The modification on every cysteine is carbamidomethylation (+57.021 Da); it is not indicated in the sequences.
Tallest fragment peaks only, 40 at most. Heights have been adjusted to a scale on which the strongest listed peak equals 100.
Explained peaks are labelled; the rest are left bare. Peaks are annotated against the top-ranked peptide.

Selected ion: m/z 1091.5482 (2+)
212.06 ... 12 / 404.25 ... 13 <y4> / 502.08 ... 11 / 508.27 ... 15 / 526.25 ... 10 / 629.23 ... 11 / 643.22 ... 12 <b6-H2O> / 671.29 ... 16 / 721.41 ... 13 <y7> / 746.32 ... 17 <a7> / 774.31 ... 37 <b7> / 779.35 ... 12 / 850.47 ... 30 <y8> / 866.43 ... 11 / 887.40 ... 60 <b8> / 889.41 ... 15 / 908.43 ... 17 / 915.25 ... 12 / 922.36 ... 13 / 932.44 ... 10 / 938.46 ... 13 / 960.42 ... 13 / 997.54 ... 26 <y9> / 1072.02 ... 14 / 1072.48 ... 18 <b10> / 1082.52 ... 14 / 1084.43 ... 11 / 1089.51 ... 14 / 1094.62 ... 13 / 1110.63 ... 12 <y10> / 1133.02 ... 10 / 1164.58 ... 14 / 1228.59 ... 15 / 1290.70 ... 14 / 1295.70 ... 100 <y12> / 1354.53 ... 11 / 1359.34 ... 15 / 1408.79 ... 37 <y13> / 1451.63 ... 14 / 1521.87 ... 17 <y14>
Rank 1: DEESEALLGQLFEGFLLSGK, 90%
Mods: none; Calculated mass: 2181.0841 Da; Precursor error: -1.0 ppm; Share of listed intensity explained: 53%; Backbone bonds with an ion: 8 of 19; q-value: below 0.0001; Measured neutral mass: 2181.082 Da

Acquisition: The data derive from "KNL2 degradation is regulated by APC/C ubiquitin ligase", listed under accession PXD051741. Origin (species): Arabidopsis thaliana. Recorded for this sample: extract: IgG bead affinity purification, in-gel tryptic digest. Digestion was done with trypsin. The instrument was maXis.